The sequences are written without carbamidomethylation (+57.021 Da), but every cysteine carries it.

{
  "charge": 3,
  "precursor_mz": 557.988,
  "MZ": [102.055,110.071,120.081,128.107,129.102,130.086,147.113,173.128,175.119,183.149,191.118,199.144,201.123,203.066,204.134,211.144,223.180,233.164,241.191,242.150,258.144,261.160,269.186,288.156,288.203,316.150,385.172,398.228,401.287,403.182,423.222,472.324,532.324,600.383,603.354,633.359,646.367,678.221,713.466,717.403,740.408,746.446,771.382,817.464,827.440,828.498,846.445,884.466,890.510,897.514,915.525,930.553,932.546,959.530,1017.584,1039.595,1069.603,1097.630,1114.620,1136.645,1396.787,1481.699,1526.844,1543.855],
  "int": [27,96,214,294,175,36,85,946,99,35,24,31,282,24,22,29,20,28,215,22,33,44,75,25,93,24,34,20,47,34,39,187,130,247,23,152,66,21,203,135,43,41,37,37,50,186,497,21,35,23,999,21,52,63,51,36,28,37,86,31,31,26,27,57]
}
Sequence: KFLVDHSVLPLFEK, possible, 60%; KFLVDHSVIPIFEK, unlikely, 35%
Assignments for the first candidate:
| m/z | ion |
|---|---|
| 102.055 | immonium E |
| 110.071 | immonium H |
| 120.081 | immonium F |
| 129.102 | y1-H2O |
| 130.086 | y1-NH3 |
| 147.113 | y1 |
| 258.144 | y2-H2O |
| 423.222 | y3 |
| 603.354 | b5 |
| 633.359 | y5 |
| 740.408 | b6 |
| 746.446 | y6 |
| 827.440 | b7 |
| 915.525 | y8-NH3 |
| 932.546 | y8 |
| 1039.595 | b9 |
| 1069.603 | y9 |
| 1136.645 | b10 |
| 1396.787 | b12 |
| 1543.855 | y13 |

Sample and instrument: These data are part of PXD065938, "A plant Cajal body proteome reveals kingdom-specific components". The sample analysed here came from Nicotiana benthamiana. Sample details: material: leaf nuclear fractions and isolated Cajal bodies; extract: fluorescence-activated sorted nuclei and particles, crosslink reversed; method: label-free, Orbitrap Exploris 480, top20 HCD; pooled peak list. Enzyme: trypsin. Where isotope peaks gave a fragment's charge, it was converted to its singly charged m/z.